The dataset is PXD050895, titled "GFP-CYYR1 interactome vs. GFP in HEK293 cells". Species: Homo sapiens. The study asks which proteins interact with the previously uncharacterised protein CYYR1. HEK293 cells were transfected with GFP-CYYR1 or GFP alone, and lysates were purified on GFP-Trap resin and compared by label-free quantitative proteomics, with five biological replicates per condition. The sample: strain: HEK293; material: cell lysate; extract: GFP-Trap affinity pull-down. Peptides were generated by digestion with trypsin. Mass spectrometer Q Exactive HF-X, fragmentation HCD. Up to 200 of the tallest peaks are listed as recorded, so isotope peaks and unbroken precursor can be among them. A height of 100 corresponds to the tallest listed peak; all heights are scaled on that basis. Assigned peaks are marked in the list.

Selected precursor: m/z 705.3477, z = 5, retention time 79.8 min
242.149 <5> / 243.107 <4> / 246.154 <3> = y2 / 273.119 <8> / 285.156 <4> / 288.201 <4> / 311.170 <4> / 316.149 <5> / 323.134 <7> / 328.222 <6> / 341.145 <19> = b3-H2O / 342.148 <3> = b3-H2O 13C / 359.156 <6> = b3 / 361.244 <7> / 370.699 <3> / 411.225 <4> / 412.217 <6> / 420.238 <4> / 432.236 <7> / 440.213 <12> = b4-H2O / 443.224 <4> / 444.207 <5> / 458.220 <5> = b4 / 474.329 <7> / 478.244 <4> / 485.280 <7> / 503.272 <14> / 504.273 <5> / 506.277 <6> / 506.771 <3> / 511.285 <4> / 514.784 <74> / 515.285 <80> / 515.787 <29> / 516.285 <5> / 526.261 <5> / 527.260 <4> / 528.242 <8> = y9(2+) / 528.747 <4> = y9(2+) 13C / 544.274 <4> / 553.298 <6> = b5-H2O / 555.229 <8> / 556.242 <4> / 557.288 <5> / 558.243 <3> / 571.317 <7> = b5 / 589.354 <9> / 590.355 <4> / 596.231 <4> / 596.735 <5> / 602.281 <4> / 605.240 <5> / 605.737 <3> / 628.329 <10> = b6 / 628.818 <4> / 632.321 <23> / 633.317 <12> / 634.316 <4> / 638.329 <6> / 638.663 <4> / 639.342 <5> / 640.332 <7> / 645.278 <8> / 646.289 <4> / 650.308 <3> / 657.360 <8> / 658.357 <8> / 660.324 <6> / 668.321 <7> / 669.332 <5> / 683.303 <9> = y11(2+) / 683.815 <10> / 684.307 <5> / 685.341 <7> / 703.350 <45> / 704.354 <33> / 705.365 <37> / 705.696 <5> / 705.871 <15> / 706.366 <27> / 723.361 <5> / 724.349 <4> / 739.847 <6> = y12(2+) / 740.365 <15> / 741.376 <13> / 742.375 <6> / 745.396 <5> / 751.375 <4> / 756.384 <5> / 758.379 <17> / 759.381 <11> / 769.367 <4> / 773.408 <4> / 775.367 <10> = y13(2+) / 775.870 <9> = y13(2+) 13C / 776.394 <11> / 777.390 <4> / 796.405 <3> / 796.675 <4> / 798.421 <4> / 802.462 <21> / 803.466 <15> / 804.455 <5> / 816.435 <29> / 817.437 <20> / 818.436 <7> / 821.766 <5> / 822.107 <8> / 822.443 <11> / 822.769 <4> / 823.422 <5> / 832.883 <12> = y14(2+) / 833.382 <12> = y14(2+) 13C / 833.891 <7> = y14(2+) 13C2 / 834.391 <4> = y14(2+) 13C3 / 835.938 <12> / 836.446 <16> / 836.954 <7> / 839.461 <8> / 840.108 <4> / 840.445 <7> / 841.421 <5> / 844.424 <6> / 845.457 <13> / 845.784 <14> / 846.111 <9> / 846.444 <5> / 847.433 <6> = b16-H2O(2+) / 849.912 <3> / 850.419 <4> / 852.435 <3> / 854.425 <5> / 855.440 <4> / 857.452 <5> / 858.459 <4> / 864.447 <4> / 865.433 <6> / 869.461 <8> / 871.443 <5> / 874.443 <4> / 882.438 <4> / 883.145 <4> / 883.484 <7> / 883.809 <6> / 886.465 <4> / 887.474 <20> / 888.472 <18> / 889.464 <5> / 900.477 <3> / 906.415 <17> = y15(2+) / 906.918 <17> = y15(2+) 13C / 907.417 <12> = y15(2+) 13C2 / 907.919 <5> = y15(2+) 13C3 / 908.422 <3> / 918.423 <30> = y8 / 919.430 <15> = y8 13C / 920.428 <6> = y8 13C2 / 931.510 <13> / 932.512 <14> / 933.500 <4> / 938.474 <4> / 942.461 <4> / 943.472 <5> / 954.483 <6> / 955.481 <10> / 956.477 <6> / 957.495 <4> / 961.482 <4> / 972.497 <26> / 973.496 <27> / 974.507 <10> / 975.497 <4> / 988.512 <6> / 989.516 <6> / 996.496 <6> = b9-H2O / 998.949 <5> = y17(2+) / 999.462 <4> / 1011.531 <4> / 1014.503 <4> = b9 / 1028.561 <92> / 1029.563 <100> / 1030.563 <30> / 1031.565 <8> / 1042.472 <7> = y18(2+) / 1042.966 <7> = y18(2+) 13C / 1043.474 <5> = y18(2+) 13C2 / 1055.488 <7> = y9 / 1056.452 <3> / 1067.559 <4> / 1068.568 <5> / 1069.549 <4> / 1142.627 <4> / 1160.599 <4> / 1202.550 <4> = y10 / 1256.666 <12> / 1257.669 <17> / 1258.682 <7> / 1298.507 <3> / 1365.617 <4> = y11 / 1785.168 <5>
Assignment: ETQVLGKEELQALSGQFDAIYFHPSTFHCAR - 0.90
Modified residues: none; Chemical formula: C158H236N42O48S; Theoretical neutral mass: 3521.7038 Da; Error: -0.5 ppm; Protein match: Polyamine deacetylase HDAC10 (HDAC10, Q969S8); Residues: 74-104; Measured neutral mass: 3521.702 Da; Order taken from the database: E1-Q3, K7-E9, L10-L13, G15-Q16, P24-C29, A30-R31
Likely also present: TILSNQTVDIPENVDITLK, 3+, precursor 705.05. Ions: b3 328.22, y3 361.24, y4 474.33, y5 589.35, y7 802.46, y8 931.51, b9 972.50, y9 1028.56, y11 1256.67